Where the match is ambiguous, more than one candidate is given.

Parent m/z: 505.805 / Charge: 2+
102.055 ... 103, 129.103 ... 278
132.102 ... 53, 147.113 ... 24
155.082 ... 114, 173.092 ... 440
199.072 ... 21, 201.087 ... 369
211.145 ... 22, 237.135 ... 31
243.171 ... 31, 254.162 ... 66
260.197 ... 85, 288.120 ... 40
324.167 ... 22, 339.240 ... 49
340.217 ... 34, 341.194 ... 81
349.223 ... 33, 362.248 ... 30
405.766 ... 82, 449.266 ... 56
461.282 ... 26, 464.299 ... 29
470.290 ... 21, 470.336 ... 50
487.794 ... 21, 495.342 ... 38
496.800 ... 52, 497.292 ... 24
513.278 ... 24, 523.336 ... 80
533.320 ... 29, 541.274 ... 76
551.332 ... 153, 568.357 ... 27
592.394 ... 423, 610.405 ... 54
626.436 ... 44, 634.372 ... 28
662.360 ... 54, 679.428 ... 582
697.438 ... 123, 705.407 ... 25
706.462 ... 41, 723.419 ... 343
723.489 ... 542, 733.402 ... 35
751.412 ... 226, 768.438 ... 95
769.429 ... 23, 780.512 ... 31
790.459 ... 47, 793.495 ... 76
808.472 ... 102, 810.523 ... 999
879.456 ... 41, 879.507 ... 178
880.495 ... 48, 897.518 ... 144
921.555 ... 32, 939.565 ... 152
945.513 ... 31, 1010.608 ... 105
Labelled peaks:
| m/z | ion |
|---|---|
| 132.10 | y1 |
| 260.20 | y2 |
| 470.34 | y4 |
| 626.44 | y5 |
| 723.49 | y6 |
| 362.25 | y6^2 |
| 810.52 | y7 |
| 405.77 | y7^2 |
| 939.57 | y8 |
| 470.29 | y8^2 |
| 201.09 | b2 |
| 288.12 | b3 |
| 541.27 | b5 |
| 751.41 | b7 |
| 879.51 | b8 |
| 243.17 | y2-NH3 |
| 706.46 | y6-NH3 |
| 793.50 | y7-NH3 |
| 921.56 | y8-H2O |
| 461.28 | y8-H2O^2 |
| 733.40 | b7-H2O |
| 173.09 | a2 |
| 513.28 | a5 |
| 723.42 | a7 |
| 496.80 | parent-H2O^2 |
| 497.29 | parent-NH3^2 |
| 1010.61 | parent |
| 211.15 | internal PL |
| 254.16 | internal PR |
| 339.24 | internal PLK |
| 341.19 | internal SPR |
| 464.30 | internal PRPL |
| 495.34 | internal RPLK |
| 592.39 | internal PRPLK |
| 102.06 | imm. E |
Assignment: AESPRPLKL, very strong, 99%
Formula: C45H79N13O13
Matched intensity: 68%
Backbone bonds with an ion: 7 of 8
Neutral mass: 1009.595 Da
Order taken from the database: P6-L7

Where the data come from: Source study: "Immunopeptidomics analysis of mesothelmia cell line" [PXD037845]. Sample: Homo sapiens. Digestion enzyme: none used. Spectra were acquired on Orbitrap Fusion.